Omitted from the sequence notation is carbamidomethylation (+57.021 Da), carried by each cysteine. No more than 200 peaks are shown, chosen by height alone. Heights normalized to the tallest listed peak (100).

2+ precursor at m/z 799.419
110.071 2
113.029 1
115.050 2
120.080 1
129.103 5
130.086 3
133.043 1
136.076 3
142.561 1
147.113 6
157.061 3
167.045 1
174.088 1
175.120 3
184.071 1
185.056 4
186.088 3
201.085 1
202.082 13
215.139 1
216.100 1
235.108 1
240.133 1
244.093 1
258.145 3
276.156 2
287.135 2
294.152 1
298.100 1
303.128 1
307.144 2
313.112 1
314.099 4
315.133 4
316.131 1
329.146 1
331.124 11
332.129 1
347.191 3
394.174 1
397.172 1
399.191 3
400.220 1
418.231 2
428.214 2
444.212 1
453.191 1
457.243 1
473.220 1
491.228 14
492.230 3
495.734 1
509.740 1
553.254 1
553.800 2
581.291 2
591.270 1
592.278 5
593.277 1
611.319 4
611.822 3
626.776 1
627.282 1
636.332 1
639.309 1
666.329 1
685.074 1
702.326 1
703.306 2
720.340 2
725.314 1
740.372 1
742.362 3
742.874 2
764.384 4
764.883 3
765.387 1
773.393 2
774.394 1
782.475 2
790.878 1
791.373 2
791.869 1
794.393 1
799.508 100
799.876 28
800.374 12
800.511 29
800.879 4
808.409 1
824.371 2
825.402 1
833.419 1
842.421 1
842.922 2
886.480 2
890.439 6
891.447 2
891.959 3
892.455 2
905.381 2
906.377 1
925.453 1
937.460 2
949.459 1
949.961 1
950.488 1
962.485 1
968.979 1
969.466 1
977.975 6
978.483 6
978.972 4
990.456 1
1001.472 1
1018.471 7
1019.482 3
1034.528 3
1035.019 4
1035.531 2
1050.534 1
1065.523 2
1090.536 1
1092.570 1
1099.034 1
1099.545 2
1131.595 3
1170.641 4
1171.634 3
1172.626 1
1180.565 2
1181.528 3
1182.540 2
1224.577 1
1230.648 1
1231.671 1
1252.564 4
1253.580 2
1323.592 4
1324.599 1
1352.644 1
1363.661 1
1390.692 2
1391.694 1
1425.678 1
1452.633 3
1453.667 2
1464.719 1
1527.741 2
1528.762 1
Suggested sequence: ANEIGQVLHFENVK, probable, 85% or another sequence or form, unlikely, 15%
PTMs: none
Monoisotopic mass: 1596.8260 Da
Explained intensity: 9%
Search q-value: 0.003
From protein: Serpin B5 (SERPINB5, P36952)
Position in protein: 51-64
Termini: one end was not made by the enzyme
Order not fixed by the main ion series: A1-N2, G5-V7, F10-N12
Fragment annotation: 147.113 is y1 | 129.103 is y1-H2O | 315.133 is b3 | 1170.641 is y10 | 186.088 is b2 | 130.086 is y1-NH3 | 1171.634 is y10 M+1 | 110.071 is imm(H) | 773.393 is y6 | 886.480 is y7 | 287.135 is a3 | 428.214 is b4 | 1352.644 is b12 | 400.220 is a4 | 636.332 is y5 | 298.100 is b3-NH3 | 774.394 is y6 M+1 | 808.409 is b8-NH3 | 120.080 is imm(F)

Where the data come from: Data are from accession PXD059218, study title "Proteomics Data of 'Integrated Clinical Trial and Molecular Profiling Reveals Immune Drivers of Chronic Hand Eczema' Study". Species sampled: Homo sapiens. Conditions of this sample: material: skin. Digestion enzyme: trypsin. The spectra come from Orbitrap Exploris 480, and fragmentation was by HCD.